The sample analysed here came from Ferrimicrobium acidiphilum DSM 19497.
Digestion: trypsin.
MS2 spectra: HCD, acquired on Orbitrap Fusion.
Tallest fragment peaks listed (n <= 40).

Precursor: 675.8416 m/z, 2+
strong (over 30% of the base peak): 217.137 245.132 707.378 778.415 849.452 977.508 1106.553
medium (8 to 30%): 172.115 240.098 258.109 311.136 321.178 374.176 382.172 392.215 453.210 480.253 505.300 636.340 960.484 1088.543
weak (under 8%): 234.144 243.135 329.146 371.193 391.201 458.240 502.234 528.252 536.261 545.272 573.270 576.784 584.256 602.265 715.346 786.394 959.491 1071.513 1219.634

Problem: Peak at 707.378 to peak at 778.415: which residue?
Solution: The residue matching the gap of 71.037 is alanine (A), residue mass 71.037.

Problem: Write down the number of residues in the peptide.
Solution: Peptide length = 13 residues.

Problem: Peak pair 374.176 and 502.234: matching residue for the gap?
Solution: Spacing 128.058 -> glutamine (Q), residue mass 128.059.

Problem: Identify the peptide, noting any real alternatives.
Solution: MIEQAAAMIASSK
Estimated probability: 0.99
Competing matches: nothing close

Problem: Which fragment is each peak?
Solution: 234.144 (y2) | 321.178 (y3) | 392.215 (y4) | 505.300 (y5) | 636.340 (y6) | 707.378 (y7) | 778.415 (y8) | 849.452 (y9) | 977.508 (y10) | 1106.553 (y11) | 1219.634 (y12) | 245.132 (b2) | 374.176 (b3) | 502.234 (b4) | 573.270 (b5) | 715.346 (b7) | 959.491 (y10-18) | 960.484 (y10-17) | 480.253 (y10-18^2) | 1088.543 (y11-18) | 545.272 (y11-17^2) | 217.137 (a2) | 240.098 (int EQ-18) | 243.135 (int IE) | 258.109 (int EQ) | 311.136 (int EQA-18) | 329.146 (int EQA) | 371.193 (int IEQ)

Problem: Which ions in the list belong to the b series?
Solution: b2, b3, b4, b5 and b7.

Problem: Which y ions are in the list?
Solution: y2, y3, y4, y5, y6, y7, y8, y9, y10, y11 and y12.

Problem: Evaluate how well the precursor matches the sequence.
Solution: Taking 675.8414 as the calculated m/z, the error equals +0.3 ppm.